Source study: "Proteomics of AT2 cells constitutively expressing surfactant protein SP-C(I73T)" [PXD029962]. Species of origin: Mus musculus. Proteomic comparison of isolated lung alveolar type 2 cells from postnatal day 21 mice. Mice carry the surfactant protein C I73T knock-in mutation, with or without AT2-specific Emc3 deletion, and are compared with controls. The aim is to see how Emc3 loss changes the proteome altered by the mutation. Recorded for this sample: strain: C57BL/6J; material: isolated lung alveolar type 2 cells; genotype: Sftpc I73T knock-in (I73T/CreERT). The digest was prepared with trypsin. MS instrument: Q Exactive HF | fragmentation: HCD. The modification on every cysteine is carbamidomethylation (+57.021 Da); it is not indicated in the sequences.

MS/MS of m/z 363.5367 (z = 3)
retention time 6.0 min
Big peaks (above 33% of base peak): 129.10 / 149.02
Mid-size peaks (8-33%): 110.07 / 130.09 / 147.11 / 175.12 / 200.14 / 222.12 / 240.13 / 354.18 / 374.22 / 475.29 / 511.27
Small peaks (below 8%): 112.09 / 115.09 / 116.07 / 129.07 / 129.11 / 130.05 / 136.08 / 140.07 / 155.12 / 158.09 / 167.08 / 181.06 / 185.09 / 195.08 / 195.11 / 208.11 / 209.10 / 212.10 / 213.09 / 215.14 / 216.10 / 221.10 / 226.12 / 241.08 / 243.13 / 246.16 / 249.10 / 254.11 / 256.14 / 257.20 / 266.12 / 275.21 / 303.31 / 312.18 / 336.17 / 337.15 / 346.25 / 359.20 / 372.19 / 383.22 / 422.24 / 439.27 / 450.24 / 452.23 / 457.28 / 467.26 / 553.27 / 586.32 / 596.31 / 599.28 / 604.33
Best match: EKNLEEAKK
Estimated confidence: secure
Close rivals: none found
Modified residues: none | Formula: C46H81N13O17 | Calculated mass: 1087.5873 Da | Precursor mass error: +0.9 ppm | Bonds covered: 6 of 8 | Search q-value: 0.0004 | Protein match: Asparagine--tRNA ligase, cytoplasmic (Nars1, Q8BP47) | Residues: 103-111
Peak labels: 129.10 y1-H2O | 130.09 y1-NH3 | 147.11 y1 | 240.13 b2-H2O | 257.20 y2-H2O | 275.21 y2 | 346.25 y3 | 354.18 b3-H2O | 372.19 b3 | 457.28 y4-H2O | 467.26 b4-H2O | 475.29 y4 | 586.32 y5-H2O | 596.31 b5-H2O | 604.33 y5